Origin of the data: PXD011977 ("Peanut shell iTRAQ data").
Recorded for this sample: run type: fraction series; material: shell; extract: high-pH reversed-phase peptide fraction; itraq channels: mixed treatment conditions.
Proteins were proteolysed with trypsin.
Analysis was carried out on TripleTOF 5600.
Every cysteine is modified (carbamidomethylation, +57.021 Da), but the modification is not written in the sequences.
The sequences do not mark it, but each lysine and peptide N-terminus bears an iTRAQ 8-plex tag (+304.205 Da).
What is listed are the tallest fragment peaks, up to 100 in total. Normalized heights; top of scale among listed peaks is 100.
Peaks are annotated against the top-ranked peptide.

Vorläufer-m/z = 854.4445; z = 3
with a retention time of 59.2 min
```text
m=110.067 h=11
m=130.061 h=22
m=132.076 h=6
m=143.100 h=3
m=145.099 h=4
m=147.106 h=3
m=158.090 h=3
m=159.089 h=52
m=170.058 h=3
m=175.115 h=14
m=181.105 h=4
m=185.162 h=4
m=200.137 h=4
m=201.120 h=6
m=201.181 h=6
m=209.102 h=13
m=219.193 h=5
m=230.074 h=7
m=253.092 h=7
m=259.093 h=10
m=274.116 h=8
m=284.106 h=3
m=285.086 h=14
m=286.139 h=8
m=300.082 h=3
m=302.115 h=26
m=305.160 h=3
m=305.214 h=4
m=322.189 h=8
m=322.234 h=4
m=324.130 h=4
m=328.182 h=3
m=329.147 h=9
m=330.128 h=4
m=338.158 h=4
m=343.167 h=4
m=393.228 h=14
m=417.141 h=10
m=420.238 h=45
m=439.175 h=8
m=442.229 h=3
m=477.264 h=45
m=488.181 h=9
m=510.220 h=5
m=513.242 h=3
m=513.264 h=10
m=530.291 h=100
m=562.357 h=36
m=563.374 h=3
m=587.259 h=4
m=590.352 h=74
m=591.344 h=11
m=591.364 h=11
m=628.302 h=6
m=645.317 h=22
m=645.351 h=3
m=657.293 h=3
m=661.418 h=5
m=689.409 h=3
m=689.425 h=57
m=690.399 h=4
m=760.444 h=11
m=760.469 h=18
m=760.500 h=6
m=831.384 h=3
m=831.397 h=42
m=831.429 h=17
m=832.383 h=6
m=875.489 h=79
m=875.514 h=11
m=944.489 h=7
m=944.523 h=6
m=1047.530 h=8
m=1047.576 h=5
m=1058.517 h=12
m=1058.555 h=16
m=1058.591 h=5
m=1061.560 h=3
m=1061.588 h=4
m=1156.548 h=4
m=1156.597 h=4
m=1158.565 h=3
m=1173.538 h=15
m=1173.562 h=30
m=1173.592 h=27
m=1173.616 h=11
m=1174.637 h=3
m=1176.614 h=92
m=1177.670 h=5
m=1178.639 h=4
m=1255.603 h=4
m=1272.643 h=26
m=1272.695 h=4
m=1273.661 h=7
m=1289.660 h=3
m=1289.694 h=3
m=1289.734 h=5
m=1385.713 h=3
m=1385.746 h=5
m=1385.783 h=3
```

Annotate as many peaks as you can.
y2 (322.189) | y3 (393.228) | y4 (530.291) | y5 (645.317) | y6 (831.384) | y7 (944.489) | y8 (1058.517) | y9 (1173.538) | y10 (1272.643) | y11 (1385.713) | b1 (420.238) | b2 (477.264) | b3 (590.352) | b4 (689.409) | b5 (760.444) | b6 (875.489) | b7 (1061.560) | b8 (1176.614) | b9 (1289.660) | y1-NH3 (158.090) | y2-NH3 (305.160) | y4-NH3 (513.264) | y10-NH3 (1255.603) | y10-NH3++ (628.302) | b8-H2O (1158.565) | a3 (562.357) | a4 (661.418) | VAD internal (286.139) | DHA internal (324.130) | VDN internal (329.147) | DWD internal (417.141) | WDH internal (439.175) | IVDN internal (442.229) | ADWD internal (488.181) | whole tag (305.214)

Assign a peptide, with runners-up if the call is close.
1) DGIVADWDIVDNIWDHAFR | 99%

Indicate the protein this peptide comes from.
Actin-related protein 4 (Ahy_B09g095325, A0A444XDK0), residues 95 to 113 (other genes whose proteins hold it: 2).